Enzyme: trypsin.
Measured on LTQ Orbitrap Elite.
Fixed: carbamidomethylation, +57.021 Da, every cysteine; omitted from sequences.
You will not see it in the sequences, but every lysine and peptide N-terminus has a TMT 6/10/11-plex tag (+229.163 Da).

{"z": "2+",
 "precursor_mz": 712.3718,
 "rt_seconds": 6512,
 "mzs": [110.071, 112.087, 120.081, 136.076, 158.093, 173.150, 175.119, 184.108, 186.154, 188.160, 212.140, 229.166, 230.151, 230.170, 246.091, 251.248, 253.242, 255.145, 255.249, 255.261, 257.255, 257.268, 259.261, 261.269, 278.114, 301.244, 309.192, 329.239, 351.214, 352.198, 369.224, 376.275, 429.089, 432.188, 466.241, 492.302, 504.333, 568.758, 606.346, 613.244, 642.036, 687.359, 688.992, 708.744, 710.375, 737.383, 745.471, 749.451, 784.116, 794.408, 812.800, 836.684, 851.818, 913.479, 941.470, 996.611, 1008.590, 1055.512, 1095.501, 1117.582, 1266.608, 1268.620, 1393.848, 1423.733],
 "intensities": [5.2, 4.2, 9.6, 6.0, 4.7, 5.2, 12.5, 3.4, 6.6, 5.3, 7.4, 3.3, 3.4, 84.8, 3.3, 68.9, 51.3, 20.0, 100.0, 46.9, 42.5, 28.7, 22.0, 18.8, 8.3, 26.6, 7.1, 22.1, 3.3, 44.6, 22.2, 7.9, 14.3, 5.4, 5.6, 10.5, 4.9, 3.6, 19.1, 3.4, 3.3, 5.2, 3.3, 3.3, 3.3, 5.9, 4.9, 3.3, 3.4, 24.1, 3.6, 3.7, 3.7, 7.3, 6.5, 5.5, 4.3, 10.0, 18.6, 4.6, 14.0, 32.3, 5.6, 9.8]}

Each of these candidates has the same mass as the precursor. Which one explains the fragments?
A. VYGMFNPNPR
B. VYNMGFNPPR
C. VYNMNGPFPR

Answer: B
Matched b and y ions stand at 5 for A, 11 for B and 7 for C.

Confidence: 0.99
Ions assigned: [(112.087, "immonium R-NH3"), (120.081, "immonium F"), (136.076, "immonium Y"), (158.093, "y1-NH3"), (175.119, "y1"), (230.170, "whole tag"), (255.145, "y2-NH3"), (301.244, "a1"), (329.239, "b1"), (351.214, "y3-H2O"), (352.198, "y3-NH3"), (369.224, "y3"), (466.241, "y4-NH3"), (492.302, "b2"), (606.346, "b3"), (687.359, "y6"), (737.383, "b4"), (794.408, "b5"), (913.479, "a6"), (941.470, "b6"), (1055.512, "b7"), (1095.501, "y9"), (1423.733, "p")]